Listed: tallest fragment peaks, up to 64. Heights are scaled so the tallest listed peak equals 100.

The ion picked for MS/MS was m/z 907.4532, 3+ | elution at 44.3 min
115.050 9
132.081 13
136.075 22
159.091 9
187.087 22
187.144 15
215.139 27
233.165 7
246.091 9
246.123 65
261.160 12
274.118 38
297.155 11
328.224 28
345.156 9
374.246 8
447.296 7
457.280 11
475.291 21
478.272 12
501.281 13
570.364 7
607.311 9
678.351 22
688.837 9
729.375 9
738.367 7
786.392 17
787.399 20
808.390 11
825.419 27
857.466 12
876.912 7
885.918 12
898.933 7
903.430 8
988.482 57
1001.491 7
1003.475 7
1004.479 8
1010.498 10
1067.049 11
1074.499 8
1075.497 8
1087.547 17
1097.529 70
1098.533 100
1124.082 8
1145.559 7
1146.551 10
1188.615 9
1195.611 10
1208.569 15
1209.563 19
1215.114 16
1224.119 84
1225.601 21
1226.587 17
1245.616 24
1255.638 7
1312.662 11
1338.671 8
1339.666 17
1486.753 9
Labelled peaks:
* 478.272 = y4
* 607.311 = y5
* 678.351 = y6
* 825.419 = y7
* 988.482 = y8
* 1087.547 = y9
* 1188.615 = y10
* 1245.616 = y11
* 1010.498 = y18++
* 1067.049 = y19++
* 1195.611 = y22++
* 1224.119 = y23++
* 274.118 = b2
* 857.466 = b8
* 1255.638 = b12
* 1312.662 = b13
* 738.367 = b14++
* 808.390 = y7-NH3
* 1001.491 = y18-H2O++
* 1215.114 = y23-H2O++
* 246.123 = a2
* 115.050 = int(GG)
* 136.075 = Imm-Y
* 159.091 = Imm-W
Match: SWGGSLIRPEATGYGTVYFAESMLK
Probability: 99%
Competing matches: none in contention
Chemical formula: C124H186N30O37S
Monoisotopic mass: 2719.3316 Da
Precursor mass error: +2.3 ppm
Organism: Cellulophaga lytica
Precursor neutral mass: 2719.338 Da

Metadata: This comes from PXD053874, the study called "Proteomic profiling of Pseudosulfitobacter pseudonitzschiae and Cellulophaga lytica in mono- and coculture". The study's record names Cellulophaga lytica and Pseudosulfitobacter pseudonitzschiae. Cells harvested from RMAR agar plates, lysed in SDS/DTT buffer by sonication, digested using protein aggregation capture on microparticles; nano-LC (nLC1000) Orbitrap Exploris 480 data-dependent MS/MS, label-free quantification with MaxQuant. Conditions of this sample: material: cells from agar colonies; medium: RMAR agar (1.2% agar). The digestion used trypsin. Instrument = Orbitrap Exploris 480; fragmentation = HCD.